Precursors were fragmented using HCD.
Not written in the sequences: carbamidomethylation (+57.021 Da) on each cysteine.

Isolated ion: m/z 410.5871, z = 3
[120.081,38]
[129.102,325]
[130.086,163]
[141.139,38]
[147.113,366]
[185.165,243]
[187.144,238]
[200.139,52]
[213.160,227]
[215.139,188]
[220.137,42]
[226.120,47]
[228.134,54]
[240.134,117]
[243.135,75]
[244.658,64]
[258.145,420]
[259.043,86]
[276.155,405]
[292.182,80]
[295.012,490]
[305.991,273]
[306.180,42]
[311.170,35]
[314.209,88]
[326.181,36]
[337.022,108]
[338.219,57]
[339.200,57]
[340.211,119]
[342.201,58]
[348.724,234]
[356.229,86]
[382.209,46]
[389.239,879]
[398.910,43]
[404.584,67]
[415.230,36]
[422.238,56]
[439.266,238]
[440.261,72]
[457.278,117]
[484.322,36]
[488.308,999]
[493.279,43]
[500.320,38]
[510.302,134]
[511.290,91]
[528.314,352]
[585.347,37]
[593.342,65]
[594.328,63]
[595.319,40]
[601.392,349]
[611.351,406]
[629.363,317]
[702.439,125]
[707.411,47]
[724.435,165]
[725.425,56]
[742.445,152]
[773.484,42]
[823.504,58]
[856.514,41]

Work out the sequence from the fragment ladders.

A precursor at m/z 410.5871 with charge 3+ means a neutral mass of 1228.739 Da.

Starting from water plus a proton (19.018), the y series reads from the C-terminus:
y1 147.113: +128.095 = K
y2 276.155: +129.042 = E
y3 389.239: +113.084 = L/I
y4 488.308: +99.069 = V
y5 601.392: +113.084 = L/I
y6 702.439: +101.047 = T
y7 773.484: +71.045 = A
Subtract the last y ion from the whole peptide (MH+): 456.26 = an unassigned stretch

b fragments, read from the N-terminus, starting with one proton (1.007):
b? 356.229: +355.222 = an unassigned stretch
b? 457.278: +101.049 = T
b? 528.314: +71.036 = A
b? 629.363: +101.049 = T
b? 742.445: +113.082 = L/I

Sequence with mass gaps: <gap 355.222>TATLVLEK. Leu and Ile weigh the same, so both are written L.

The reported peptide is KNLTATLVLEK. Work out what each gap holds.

355.222 Da is KNL, whose residues add up to 355.222.
Total: 1228.739 Da calculated, 1228.739 Da from the precursor.

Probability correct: 99%
Assigned peaks: y1 at 147.113, y2 at 276.155, y3 at 389.239, y4 at 488.308, y4++ at 244.658, y5 at 601.392, y6 at 702.439, y7 at 773.484, y8+++ at 292.182, b3 at 356.229, b4 at 457.278, b5 at 528.314, b6 at 629.363, b7 at 742.445, y1-H2O at 129.102, y1-NH3 at 130.086, y2-H2O at 258.145, y8-H2O at 856.514, b2-NH3 at 226.120, b3-H2O at 338.219, b3-NH3 at 339.200, b4-H2O at 439.266, b4-H2O++ at 220.137, b5-H2O at 510.302, b5-NH3 at 511.290, b6-H2O at 611.351, b6-H2O++ at 306.180, b7-H2O at 724.435, b7-NH3 at 725.425, b8-H2O at 823.504, a5 at 500.320, parent-H2O+++ at 404.584, internal LV-CO at 185.165, internal LT-CO at 187.144, internal NL-CO at 200.139, internal LV at 213.160, internal LT at 215.139, internal NL at 228.134, internal LE at 243.135, internal TLV at 314.209, internal VLE at 342.201